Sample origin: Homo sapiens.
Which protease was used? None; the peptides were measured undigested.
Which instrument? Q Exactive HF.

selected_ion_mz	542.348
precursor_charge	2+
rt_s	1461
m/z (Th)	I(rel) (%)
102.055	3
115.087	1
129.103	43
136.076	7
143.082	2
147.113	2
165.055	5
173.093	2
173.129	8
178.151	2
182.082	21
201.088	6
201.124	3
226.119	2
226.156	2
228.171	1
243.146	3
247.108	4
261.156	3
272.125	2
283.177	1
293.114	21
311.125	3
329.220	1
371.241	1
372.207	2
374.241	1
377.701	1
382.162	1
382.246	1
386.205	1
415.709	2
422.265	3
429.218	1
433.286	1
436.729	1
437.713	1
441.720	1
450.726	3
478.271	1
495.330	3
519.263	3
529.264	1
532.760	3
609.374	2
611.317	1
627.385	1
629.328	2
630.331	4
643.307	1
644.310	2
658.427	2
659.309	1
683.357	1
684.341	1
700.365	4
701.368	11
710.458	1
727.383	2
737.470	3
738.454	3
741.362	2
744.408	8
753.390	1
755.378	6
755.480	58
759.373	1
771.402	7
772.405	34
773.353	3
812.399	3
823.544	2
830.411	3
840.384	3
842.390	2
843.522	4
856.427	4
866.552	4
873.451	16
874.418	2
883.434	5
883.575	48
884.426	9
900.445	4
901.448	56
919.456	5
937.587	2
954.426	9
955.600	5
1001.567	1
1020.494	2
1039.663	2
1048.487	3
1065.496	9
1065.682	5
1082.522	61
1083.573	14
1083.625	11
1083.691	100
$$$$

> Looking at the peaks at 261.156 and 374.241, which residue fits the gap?
Between the peaks lies a gap of 113.085, matching leucine or isoleucine (L/I), for which the residue mass is 113.084.

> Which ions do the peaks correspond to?
y(1) +K (147.113), y(2) +N (261.156), y(3) +I (374.241), y(6) +GKV (658.427), y(7) +P (755.480), y(8) +K (883.575), b(2) +TV (201.124), b(3) +K (329.220), b(7) (710.458), b(8) +I (823.544), b(9) +N (937.587), y(1)-H2O (129.103), y(7)-NH3 (738.454), y(8)-NH3 (866.552), a(2) (173.129), prec (1083.691)

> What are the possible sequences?
TVKPGKVINK - secure, 99%
Probable co-eluting peptide: KNKEEAAEY, charge 2, m/z 541.26; its peaks: y(1) (182.082), b(2) (243.146), y(2) (311.125), b(3) (371.241), y(3) (382.162), b(5) (629.328), b(6) (700.365), b(7) (771.402), b(8) (900.445)